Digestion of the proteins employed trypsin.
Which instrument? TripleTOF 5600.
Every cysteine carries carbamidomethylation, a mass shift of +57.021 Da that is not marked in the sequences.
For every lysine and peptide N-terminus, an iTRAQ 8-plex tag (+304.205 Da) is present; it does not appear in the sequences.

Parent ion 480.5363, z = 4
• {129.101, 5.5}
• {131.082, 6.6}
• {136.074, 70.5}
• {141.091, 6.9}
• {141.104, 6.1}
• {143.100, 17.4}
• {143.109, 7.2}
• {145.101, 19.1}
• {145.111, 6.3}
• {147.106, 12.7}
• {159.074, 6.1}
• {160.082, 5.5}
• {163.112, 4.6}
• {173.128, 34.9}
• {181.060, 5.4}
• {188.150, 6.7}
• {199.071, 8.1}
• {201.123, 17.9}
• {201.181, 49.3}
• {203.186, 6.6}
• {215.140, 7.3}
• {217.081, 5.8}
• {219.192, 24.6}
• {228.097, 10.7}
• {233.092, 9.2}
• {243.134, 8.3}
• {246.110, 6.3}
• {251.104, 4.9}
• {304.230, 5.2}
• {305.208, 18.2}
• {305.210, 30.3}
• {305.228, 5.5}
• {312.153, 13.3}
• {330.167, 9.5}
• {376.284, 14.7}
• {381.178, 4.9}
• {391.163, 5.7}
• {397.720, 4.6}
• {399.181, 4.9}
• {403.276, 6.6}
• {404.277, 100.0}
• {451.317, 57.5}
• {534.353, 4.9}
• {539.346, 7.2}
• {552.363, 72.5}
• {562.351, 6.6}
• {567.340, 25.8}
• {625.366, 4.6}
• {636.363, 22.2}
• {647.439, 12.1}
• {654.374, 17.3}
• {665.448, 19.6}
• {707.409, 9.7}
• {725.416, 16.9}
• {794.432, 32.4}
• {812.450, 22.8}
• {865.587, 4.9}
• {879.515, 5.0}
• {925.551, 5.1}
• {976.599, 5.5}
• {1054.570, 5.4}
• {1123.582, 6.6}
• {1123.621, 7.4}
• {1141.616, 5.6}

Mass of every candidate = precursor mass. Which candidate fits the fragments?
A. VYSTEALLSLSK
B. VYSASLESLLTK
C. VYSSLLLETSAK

B, that is, VYSASLESLLTK.

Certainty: 99%
Fragment assignments: 451.317 (y1); 552.363 (y2); 665.448 (y3); 404.277 (b1); 567.340 (b2); 654.374 (b3); 725.416 (b4); 812.450 (b5); 1054.570 (b7); 1141.616 (b8); 534.353 (y2-H2O); 647.439 (y3-H2O); 976.599 (y6-H2O); 636.363 (b3-H2O); 707.409 (b4-H2O); 794.432 (b5-H2O); 1123.582 (b8-H2O); 376.284 (a1); 539.346 (a2); 173.128 (int(SL-CO)); 199.071 (int(ES-H2O)); 201.123 (int(SL)); 215.140 (int(LT)); 217.081 (int(ES)); 228.097 (int(SAS-H2O)); 233.092 (int(YS-H2O)); 243.134 (int(LE)); 246.110 (int(SAS)); 251.104 (int(YS)); 312.153 (int(SLE-H2O)); 330.167 (int(SLE)); 136.074 (immonium Y); 305.210 (tag ion)